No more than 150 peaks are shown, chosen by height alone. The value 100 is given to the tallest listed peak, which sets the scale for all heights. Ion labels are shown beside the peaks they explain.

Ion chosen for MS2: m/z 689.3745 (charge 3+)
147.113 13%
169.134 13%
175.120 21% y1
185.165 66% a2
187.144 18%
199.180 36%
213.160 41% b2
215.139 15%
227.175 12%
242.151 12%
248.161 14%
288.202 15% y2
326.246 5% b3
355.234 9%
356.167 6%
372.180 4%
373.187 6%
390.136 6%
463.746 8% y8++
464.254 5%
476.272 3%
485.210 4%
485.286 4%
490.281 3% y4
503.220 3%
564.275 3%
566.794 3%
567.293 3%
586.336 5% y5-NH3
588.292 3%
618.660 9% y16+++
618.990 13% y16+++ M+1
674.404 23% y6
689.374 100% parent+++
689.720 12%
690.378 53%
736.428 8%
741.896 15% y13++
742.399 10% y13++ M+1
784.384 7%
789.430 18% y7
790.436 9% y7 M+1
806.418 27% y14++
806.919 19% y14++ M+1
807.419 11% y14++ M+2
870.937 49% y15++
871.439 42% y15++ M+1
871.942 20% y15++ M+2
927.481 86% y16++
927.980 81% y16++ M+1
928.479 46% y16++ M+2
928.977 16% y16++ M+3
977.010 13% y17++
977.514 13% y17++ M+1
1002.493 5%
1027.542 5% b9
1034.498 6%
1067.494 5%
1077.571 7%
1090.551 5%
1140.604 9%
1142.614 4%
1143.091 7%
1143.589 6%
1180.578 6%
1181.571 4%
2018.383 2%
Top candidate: LVIEEAERSIHDALCVIR 0.99
Mods: none | Molecular formula: C89H152N26O28S | Mass error: +1.3 ppm | Explained intensity: 70% | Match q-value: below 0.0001 | Protein: T-complex protein 1 subunit delta (Cct4, P80315) | Order not shown by the fragments: A6-S9, A13-L14, C15-V16

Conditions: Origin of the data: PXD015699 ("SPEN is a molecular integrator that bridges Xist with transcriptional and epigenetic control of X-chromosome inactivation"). Sample from Mus musculus. Sample details: material: nuclear extract; extract: GFP-trap immunoprecipitate. Proteins were subjected to digestion with trypsin. The instrument was Q Exactive HF-X, and the fragmentation method was HCD.